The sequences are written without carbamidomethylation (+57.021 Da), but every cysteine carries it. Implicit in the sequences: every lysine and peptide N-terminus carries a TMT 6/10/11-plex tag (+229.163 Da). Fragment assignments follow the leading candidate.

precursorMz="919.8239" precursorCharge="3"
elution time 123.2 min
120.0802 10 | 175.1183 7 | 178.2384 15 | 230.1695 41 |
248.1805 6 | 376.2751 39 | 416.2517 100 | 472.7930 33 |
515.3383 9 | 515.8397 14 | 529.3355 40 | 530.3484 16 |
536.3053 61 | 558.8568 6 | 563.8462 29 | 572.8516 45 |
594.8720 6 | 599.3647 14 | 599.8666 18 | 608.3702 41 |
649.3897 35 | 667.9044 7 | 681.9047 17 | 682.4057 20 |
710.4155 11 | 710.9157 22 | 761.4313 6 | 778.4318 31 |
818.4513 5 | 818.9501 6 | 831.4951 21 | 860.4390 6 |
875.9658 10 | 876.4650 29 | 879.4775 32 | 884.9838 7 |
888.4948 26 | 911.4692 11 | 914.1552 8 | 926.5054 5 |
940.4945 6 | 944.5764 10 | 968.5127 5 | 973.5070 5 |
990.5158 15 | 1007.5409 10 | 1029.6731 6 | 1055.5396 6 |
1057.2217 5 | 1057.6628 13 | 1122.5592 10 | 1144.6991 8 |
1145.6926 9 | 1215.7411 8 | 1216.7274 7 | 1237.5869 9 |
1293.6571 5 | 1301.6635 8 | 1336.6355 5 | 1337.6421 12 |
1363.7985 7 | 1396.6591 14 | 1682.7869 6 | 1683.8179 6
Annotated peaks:
376.2751 → y1
536.3053 → y2
649.3897 → y3
778.4318 → y4
879.4775 → y5
1007.5409 → y6
1122.5592 → y7
1237.5869 → y8
831.4951 → b3
416.2517 → b3²⁺
944.5764 → b4
472.7930 → b4²⁺
1057.6628 → b5
529.3355 → b5²⁺
1144.6991 → b6
572.8516 → b6²⁺
1215.7411 → b7
608.3702 → b7²⁺
681.9047 → b8²⁺
710.4155 → b9²⁺
818.4513 → b11²⁺
875.9658 → b12²⁺
990.5158 → b14²⁺
1682.7869 → y13-H2O
563.8462 → b6-H2O²⁺
599.3647 → b7-H2O²⁺
1029.6731 → a5
914.1552 → p-NH3³⁺
120.0802 → F immonium
230.1695 → cleaved tag
599.8666 → b7-H2O²⁺+i
682.4057 → b8²⁺+i
818.9501 → b11²⁺+i
1145.6926 → b6+i
Candidates:
1) KEDLISAFGTDDQTEICK, 0.99
Theoretical neutral mass: 2756.4511 Da | Error: -0.4 ppm | Share of listed intensity explained: 73% | Bonds covered: 15 of 17 | Protein's organism: Felis catus | Observed mass: 2756.450 Da | Order not fixed by the main ion series: K1-D3

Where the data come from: Sample organism: Felis catus. Recorded for this sample: material: kidney cortex. Proteolysis: trypsin. The instrument used was Orbitrap Fusion Lumos.